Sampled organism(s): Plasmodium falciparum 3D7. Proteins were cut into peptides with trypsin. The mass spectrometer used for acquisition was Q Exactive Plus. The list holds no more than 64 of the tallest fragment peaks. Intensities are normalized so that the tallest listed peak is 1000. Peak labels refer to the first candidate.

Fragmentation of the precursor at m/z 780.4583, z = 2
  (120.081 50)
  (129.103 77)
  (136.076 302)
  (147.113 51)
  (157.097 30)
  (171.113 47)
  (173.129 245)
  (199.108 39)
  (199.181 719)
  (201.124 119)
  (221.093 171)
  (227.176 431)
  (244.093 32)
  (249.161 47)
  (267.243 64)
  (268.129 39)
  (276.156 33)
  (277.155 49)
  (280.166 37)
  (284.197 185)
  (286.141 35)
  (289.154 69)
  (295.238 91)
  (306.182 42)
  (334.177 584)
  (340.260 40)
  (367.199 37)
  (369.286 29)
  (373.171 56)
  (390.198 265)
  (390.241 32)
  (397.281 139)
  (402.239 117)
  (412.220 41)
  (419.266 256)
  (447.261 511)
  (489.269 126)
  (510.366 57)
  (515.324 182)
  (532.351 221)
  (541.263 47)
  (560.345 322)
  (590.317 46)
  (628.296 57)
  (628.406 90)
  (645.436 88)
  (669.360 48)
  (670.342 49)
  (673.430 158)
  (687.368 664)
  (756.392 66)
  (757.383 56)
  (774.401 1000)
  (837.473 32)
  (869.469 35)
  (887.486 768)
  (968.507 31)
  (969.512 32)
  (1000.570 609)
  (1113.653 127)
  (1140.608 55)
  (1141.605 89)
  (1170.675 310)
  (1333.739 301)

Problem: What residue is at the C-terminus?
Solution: Lysine (K).

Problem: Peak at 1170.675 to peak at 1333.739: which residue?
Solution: They sit 163.064 apart, and that matches tyrosine (Y) (residue mass 163.063).

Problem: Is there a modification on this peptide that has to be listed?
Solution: No, there is none to report.

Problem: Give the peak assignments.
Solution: 129.10 y1-H2O | 136.08 Y immonium | 147.11 y1 | 171.11 int(GL) | 173.13 int(IS-CO) | 199.11 int(PT) | 199.18 a2 | 201.12 int(IS) | 221.09 int(YG) | 227.18 b2 | 244.09 int(NE) | 249.16 int(IY-CO) | 268.13 int(SPT-H2O) | 276.16 y2 | 277.16 int(IY) | 284.20 int(GLL) | 286.14 int(SPT) | 334.18 int(IYG) | 340.26 int(LLI) | 373.17 y3-NH3 | 390.20 y3 | 390.24 b3 | 397.28 int(GLLI) | 412.22 int(PTVN) | 419.27 a4 | 447.26 b4 | 489.27 y4 | 532.35 a5 | 541.26 int(PTVNE) | 560.35 b5 | 590.32 y5 | 645.44 a6 | 669.36 y6-H2O | 670.34 y6-NH3 | 673.43 b6 | 687.37 y6 | 756.39 y7-H2O | 774.40 y7 | 869.47 y8-H2O | 887.49 y8 | 1000.57 y9 | 1113.65 y10 | 1170.68 y11 | 1333.74 y12

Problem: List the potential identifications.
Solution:
1. LIYGLLISPTVNEK, probability 0.99